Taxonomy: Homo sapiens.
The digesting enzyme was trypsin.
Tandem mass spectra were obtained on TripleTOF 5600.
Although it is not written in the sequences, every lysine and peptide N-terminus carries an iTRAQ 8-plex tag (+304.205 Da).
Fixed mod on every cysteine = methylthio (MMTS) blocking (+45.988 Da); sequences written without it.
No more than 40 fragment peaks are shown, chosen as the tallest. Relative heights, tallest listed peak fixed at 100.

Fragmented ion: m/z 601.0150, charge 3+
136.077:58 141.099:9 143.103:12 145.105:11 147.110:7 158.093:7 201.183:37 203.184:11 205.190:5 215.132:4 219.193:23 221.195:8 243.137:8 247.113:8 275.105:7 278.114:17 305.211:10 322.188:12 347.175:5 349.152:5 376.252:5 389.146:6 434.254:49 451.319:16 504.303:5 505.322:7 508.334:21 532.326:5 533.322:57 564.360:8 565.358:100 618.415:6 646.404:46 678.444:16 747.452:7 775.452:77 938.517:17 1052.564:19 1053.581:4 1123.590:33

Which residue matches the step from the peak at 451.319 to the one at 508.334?
Difference 57.015, in line with glycine (G) (residue mass 57.021).

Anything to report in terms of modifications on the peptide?
The answer is no.

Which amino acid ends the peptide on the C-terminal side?
K, that is, lysine.

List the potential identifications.
EVLEYNAIGGK
Est. probability: 99%

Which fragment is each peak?
565.36 [y3], 775.45 [b4], 136.08 [imm Y], 533.32 [b2], 434.25 [b1], 646.40 [b3], 1123.59 [b7], 508.33 [y2], 1052.56 [b6], 278.11 [int. YN], 938.52 [b5], 451.32 [y1], 678.44 [y4], 305.21 [cleaved tag], 505.32 [a2], 747.45 [a4], 618.42 [a3], 349.15 [int. YNA]

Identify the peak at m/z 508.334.
m/z 508.334 = y2; the last 2 residues (GK), charge 1+.